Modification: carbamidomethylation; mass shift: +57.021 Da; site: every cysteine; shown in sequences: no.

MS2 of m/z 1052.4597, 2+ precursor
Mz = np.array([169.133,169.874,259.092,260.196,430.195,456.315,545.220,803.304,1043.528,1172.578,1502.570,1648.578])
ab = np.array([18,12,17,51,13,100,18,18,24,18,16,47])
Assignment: KADDDEEEEAEEEEPVIK
P(correct): 90%
Mods: none; Calculated mass: 2102.9015 Da; Intensity explained: 87%; Bonds covered: 7 of 17; Protein: RRM domain-containing protein (CHLRE_06g275100v5, A0A2K3DNK6); Location: 206-223; Measured neutral mass: 2102.905 Da; Order taken from the database: K1-D4, A10-E14, P15-V16, I17-K18
Identified fragments:
260.196,y2
456.315,y4
1043.528,y9
1172.578,y10
430.195,b4
545.220,b5
803.304,b7
1648.578,b14
259.092,internal EE

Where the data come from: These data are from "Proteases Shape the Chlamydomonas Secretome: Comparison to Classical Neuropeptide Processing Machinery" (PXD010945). Organism(s): Chlamydomonas reinhardtii. The sample was digested using trypsin. Acquisition was done on Orbitrap Fusion.